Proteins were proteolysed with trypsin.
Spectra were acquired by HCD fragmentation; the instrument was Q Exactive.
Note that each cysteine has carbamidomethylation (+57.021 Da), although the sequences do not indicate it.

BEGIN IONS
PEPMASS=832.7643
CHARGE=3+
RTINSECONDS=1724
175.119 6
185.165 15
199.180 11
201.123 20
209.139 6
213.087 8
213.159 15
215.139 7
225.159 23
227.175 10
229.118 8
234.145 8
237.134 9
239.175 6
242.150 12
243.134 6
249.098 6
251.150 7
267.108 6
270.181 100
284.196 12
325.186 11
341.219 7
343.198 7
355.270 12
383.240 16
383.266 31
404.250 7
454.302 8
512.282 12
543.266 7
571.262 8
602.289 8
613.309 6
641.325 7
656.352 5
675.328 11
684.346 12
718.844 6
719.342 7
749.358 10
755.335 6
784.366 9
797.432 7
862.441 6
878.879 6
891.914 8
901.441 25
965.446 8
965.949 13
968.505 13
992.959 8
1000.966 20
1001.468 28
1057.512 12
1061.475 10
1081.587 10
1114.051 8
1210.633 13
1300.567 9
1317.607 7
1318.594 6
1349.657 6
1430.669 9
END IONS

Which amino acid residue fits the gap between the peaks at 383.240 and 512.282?
A residue mass of 129.043, that of glutamate (E), matches the observed gap of 129.042.

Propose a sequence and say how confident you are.
GLVLIAFSQHLQQCPYEEHVK
Est. probability: 0.99

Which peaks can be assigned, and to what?
y3 at 383.240, y4 at 512.282, y5 at 641.325, y7 at 901.441, y8 at 1061.475, y11 at 1430.669, y12^2 at 784.366, y14^2 at 891.914, y15^2 at 965.446, y16^2 at 1000.966, y18^2 at 1114.051, b3 at 270.181, b4 at 383.266, b18^2 at 1057.512, y10-NH3 at 1300.567, a4 at 355.270, PYEEHV internal at 755.335, y15^2 M+1 at 965.949, y16^2 M+1 at 1001.468

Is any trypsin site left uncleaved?
There are none.

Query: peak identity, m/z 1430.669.
It is y11 at m/z 1430.669: the last 11 residues (LQQCPYEEHVK), charge 1+.

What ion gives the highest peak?
What appears at m/z 270.181 is b3, namely the first 3 residues (GLV), charge 1+.

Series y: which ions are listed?
y3, y4, y5, y7, y8, y11, y12, y14, y15, y16 and y18.